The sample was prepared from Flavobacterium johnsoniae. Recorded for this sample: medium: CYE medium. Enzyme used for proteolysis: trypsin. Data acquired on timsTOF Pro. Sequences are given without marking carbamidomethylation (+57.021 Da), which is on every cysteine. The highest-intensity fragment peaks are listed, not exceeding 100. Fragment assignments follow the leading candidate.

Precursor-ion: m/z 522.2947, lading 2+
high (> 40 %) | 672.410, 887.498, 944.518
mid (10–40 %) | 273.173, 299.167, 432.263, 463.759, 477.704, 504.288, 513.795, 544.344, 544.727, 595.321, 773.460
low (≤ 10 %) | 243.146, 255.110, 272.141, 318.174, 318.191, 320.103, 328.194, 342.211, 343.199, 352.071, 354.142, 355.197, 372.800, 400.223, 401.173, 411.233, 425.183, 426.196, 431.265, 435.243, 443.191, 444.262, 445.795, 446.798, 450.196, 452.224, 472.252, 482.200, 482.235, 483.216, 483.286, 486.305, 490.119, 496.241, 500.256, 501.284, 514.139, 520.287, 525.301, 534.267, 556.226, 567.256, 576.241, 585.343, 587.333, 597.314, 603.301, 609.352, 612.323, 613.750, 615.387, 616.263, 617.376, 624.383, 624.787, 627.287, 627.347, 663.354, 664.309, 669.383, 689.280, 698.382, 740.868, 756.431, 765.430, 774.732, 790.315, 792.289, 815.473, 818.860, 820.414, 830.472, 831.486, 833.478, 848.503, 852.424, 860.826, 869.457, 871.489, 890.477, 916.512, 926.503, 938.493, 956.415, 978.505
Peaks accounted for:
- 318.174: y3
- 431.265: y4
- 544.344: y5
- 615.387: y6
- 672.410: y7
- 773.460: y8
- 830.472: y9
- 887.498: y10
- 944.518: y11
- 243.146: y2-H2O
- 328.194: y7-NH3^2
- 756.431: y8-NH3
- 435.243: y10-H2O^2
- 926.503: y11-H2O
- 463.759: y11-H2O^2
- 482.235: b7-H2O
- 595.321: b8-H2O
- 765.430: b10-H2O
- 343.199: TGAL internal
Matches:
  VGGGTGALIGNK, very high, 99%
Modified residues: none | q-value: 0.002